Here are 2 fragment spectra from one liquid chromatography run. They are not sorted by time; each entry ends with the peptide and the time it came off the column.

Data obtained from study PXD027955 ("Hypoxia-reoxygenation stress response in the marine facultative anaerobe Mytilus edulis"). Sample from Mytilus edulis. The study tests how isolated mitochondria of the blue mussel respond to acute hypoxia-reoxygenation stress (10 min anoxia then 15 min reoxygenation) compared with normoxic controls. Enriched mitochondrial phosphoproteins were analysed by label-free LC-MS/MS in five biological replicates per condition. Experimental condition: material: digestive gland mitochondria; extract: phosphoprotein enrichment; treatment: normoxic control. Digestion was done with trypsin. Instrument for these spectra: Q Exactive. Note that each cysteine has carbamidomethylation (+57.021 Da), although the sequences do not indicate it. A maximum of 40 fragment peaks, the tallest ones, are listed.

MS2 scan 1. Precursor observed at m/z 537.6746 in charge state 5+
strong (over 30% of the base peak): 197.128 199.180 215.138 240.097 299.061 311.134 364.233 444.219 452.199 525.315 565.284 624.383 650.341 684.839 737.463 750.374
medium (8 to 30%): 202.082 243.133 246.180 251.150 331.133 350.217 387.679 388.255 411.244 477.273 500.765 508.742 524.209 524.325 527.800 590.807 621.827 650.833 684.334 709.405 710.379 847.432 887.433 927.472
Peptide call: IIHADAEHLELGCASNSEIVHLQK (prob. 0.99)
Ions assigned: 565.284 b10^2, 525.315 y4, 624.383 y5, 215.138 int. LE-CO, 684.839 y12-NH3^2, 737.463 y6, 650.341 b12^2, 364.233 b3, 750.374 b7, 199.180 a2, 444.219 b8^2, 621.827 b11^2, 202.082 int. SN, 684.334 y12-H2O^2, 388.255 y3, 500.765 b9^2, 251.150 int. IH, 887.433 b8, 243.133 int. LE, 350.217 int. IVH, 477.273 y8^2
Eluted at 76.5 min

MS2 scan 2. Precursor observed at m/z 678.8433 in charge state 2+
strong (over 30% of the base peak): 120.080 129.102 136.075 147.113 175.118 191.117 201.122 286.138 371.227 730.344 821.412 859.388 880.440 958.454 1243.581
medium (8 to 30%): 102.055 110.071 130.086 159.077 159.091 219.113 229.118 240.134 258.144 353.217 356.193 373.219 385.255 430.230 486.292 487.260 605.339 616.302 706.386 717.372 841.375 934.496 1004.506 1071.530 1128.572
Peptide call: LN(+0.98)GLVENENPTR (prob. 0.99)
Ions assigned: 859.388 y7, 958.454 y8, 286.138 b3, 730.344 y6, 1243.581 y11, 201.122 a2, 175.118 y1, 487.260 y4, 258.144 a3, 1128.572 y10, 229.118 b2, 373.219 y3, 102.055 immonium E, 1071.530 y9, 841.375 y7-H2O, 356.193 y3-NH3, 616.302 y5
Eluted at 62.1 min